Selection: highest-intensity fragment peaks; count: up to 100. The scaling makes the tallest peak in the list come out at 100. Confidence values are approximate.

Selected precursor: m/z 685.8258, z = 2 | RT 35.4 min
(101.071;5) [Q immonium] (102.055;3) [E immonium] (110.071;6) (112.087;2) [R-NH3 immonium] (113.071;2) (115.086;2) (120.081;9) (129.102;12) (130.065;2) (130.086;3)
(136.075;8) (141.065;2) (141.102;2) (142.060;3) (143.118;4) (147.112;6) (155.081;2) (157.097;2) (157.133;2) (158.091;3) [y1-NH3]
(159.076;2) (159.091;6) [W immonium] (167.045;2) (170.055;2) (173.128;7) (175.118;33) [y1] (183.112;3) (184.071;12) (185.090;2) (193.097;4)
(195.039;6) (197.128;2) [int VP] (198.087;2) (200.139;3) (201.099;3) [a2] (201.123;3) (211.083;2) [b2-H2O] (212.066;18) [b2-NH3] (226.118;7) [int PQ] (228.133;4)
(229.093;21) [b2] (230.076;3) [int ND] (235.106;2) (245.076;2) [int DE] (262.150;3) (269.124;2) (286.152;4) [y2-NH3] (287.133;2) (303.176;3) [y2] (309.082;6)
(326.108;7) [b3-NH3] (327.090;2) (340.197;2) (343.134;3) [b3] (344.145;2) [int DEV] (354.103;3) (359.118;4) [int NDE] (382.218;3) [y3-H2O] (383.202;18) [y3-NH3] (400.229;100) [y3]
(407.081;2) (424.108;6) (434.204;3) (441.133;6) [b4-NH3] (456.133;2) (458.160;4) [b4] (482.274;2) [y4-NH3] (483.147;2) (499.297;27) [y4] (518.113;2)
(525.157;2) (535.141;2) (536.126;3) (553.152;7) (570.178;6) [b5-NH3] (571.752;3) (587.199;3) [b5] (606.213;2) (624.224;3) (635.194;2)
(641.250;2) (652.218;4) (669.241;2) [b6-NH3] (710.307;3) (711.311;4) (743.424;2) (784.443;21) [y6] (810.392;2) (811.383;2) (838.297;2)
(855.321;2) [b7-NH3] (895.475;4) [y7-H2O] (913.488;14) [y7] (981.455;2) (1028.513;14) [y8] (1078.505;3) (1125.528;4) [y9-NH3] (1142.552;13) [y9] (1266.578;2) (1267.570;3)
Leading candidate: NNNDEVWVPQR
ID confidence: 99%
Molecular formula: C58H87N19O20
Monoisotopic mass: 1369.6375 Da
Precursor error: -0.3 ppm
Share of listed intensity explained: 64%
Backbone bonds with an ion: 8 of 10
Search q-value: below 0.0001
Taxon: Phaeodactylum tricornutum
Neutral mass: 1369.637 Da
Residues whose order the peaks leave open: V6-W7

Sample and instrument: Species: Phaeodactylum tricornutum. The proteins had been digested by trypsin. Data acquired on Q Exactive Plus.